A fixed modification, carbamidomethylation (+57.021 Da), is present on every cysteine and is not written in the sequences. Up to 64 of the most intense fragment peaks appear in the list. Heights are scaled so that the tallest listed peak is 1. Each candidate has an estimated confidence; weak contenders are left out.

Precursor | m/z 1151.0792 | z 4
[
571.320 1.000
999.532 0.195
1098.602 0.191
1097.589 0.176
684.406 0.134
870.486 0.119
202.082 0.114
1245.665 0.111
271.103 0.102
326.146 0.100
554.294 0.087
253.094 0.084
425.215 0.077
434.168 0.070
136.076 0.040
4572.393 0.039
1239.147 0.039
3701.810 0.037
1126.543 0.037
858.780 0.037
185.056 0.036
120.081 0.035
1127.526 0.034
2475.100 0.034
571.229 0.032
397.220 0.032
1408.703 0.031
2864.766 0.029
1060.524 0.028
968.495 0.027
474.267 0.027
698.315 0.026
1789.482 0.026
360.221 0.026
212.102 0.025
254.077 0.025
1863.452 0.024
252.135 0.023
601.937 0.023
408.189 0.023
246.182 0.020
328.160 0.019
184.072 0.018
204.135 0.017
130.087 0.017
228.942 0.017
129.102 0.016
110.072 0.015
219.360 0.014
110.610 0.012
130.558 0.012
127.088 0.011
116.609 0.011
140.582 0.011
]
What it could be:
- [+42.0106]-TVAAVFRGRMSMKEVDEQMLNVQNKNSSYFVEWIPNNVK (90%)
Elemental formula: C202H318N56O61S3
Mass error: +4.6 ppm
Intensity explained: 67%
Neutral mass: 4600.288 Da
Stretches of unproven order: T1-Y29, V38-K39
Peak labels:
[
571.320 1.000 [y5]
999.532 0.195 [y8]
1098.602 0.191 [y9]
1097.589 0.176 [none]
684.406 0.134 [y6]
870.486 0.119 [y7]
202.082 0.114 [internal NS]
1245.665 0.111 [y10]
271.103 0.102 [none]
326.146 0.100 [internal PNN]
554.294 0.087 [y5-NH3]
253.094 0.084 [none]
425.215 0.077 [internal PNNV]
434.168 0.070 [none]
136.076 0.040 [imm. Y]
4572.393 0.039 [none]
1239.147 0.039 [none]
3701.810 0.037 [none]
1126.543 0.037 [none]
858.780 0.037 [none]
185.056 0.036 [none]
120.081 0.035 [imm. F]
1127.526 0.034 [none]
2475.100 0.034 [none]
571.229 0.032 [none]
397.220 0.032 [none]
1408.703 0.031 [none]
2864.766 0.029 [none]
1060.524 0.028 [none]
968.495 0.027 [none]
474.267 0.027 [y4]
698.315 0.026 [none]
1789.482 0.026 [none]
360.221 0.026 [y3]
212.102 0.025 [internal PN]
254.077 0.025 [none]
1863.452 0.024 [none]
252.135 0.023 [none]
601.937 0.023 [none]
408.189 0.023 [none]
246.182 0.020 [y2]
328.160 0.019 [internal NNV]
184.072 0.018 [internal NS-H2O]
204.135 0.017 [none]
130.087 0.017 [y1-NH3]
228.942 0.017 [none]
129.102 0.016 [y1-H2O]
110.072 0.015 [none]
219.360 0.014 [none]
110.610 0.012 [none]
130.558 0.012 [none]
127.088 0.011 [none]
116.609 0.011 [none]
140.582 0.011 [none]
]

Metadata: Taxonomy: Homo sapiens. Fragmented by HCD.